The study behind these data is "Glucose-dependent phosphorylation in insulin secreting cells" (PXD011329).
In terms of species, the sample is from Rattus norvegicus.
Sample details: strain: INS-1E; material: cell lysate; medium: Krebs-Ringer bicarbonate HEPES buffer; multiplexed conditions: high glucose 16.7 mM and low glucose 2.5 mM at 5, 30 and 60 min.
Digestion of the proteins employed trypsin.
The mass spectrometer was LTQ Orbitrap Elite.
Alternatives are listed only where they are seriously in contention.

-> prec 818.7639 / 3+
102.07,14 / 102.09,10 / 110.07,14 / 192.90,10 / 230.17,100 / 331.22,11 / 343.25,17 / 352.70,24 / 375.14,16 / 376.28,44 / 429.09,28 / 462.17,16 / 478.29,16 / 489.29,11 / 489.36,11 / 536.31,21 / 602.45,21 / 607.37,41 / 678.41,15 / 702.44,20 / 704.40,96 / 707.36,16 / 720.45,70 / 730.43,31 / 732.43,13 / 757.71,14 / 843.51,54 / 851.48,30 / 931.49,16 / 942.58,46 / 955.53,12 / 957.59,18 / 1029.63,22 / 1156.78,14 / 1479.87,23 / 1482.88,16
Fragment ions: 376.28 -> y1 +K[TMT6plex], 536.31 -> y2 +C[Carbamidomethyl], 704.40 -> y4 +PA, 352.70 -> y4++, 730.43 -> b6, 843.51 -> b7 +L, 942.58 -> b8 +V, 375.14 -> MQD internal, 462.17 -> SMQD internal, 230.17 -> whole tag
Putative peptide: [TMT6plex]-VLGSGSLVSMQDEAFPAC[Carbamidomethyl]K[TMT6plex]
Probability: 90%
Modified residues: a TMT 6/10/11-plex tag on the N-terminus, carbamidomethylation on C18 and a TMT 6/10/11-plex tag on K19; Chemical formula: C101[13C]8H178N24[15N]2O33S2; Theoretical neutral mass: 2453.2700 Da; Precursor mass error: -0.1 ppm; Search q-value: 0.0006; From protein: Microtubule-associated protein 1S (Map1s, P0C5W1); Taxon: Rattus norvegicus; Residues the ladder does not order: V1-S6, S9-F15, P16-A17